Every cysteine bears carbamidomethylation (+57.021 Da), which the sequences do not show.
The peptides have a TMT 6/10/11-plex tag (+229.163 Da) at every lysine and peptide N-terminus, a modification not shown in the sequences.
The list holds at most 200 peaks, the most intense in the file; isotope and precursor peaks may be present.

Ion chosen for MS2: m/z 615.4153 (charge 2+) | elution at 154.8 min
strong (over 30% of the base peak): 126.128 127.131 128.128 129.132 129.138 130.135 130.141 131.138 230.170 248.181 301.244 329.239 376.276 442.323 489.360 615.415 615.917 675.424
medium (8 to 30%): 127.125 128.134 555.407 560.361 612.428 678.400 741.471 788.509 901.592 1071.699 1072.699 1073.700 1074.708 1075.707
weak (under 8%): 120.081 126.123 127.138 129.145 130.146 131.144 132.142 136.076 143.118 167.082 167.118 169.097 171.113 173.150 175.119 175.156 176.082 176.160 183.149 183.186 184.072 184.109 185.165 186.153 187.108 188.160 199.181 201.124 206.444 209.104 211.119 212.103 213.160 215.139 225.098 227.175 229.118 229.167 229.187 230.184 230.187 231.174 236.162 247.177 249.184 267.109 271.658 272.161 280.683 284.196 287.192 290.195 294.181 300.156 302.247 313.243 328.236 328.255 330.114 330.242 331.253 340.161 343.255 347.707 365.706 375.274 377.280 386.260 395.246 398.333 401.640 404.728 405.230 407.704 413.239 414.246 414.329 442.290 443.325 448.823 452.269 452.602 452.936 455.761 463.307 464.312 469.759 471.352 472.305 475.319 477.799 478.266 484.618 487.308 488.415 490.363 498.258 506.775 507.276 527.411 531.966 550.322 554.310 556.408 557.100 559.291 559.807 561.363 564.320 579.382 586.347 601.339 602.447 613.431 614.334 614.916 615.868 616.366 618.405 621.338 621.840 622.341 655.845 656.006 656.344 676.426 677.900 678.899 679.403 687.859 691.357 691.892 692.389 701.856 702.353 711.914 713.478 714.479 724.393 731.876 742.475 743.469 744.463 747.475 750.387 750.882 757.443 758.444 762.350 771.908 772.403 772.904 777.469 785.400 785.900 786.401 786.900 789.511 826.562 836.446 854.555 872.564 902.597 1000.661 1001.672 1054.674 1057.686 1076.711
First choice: VLLGELK
Reliability: high
Alternative assignments: n/a
Elemental formula: C52[13C]8H106N10[15N]2O14; Precursor error: -0.0 ppm; Intensity explained: 72%; Cleavages seen: 6 of 6; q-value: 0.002; Species: Homo sapiens; Precursor neutral mass: 1228.816 Da; Order taken from the database: none
Fragment assignments: 376.276 (y1) | 489.360 (y2) | 618.405 (y3) | 675.424 (y4) | 788.509 (y5) | 901.592 (y6) | 329.239 (b1) | 442.323 (b2) | 555.407 (b3) | 612.428 (b4) | 741.471 (b5) | 854.555 (b6) | 471.352 (y2-18) | 442.290 (y6-18^2+) | 301.244 (a1) | 414.329 (a2) | 527.411 (a3) | 713.478 (a5) | 826.562 (a6) | 615.415 (precursor^2+) | 143.118 (internal LG-28) | 171.113 (internal LG) | 199.181 (internal LL-28) | 227.175 (internal LL) | 284.196 (internal LLG) | 300.156 (internal LGE) | 413.239 (internal LLGE) | 230.170 (cleaved tag) | 126.123 (tag reporter) | 126.128 (tag reporter) | 127.125 (tag reporter) | 127.131 (tag reporter) | 127.138 (tag reporter) | 128.128 (tag reporter) | 128.134 (tag reporter) | 129.132 (tag reporter) | 129.138 (tag reporter) | 129.145 (tag reporter) | 130.135 (tag reporter) | 130.141 (tag reporter) | 130.146 (tag reporter) | 131.138 (tag reporter) | 131.144 (tag reporter) | 132.142 (tag reporter isotope) | 231.174 (cleaved tag isotope) | 302.247 (a1 isotope) | 330.242 (b1 isotope) | 377.280 (y1 isotope) | 443.325 (b2 isotope) | 490.363 (y2 isotope) | 556.408 (b3 isotope) | 613.431 (b4 isotope) | 615.917 (precursor^2+ isotope) | 676.426 (y4 isotope) | 714.479 (a5 isotope) | 742.475 (b5 isotope) | 789.511 (y5 isotope) | 902.597 (y6 isotope)

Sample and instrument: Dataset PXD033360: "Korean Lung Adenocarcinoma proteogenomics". Taxon: Homo sapiens. Sample details: material: lung tissue; clinical group: never-smoker lung adenocarcinoma without EGFR or ALK alteration; extract: tryptic peptides, high-pH reversed-phase fraction, global proteome; fraction: 23. Proteolysis: trypsin. Instrument used: Q Exactive. Fragmentation used: HCD.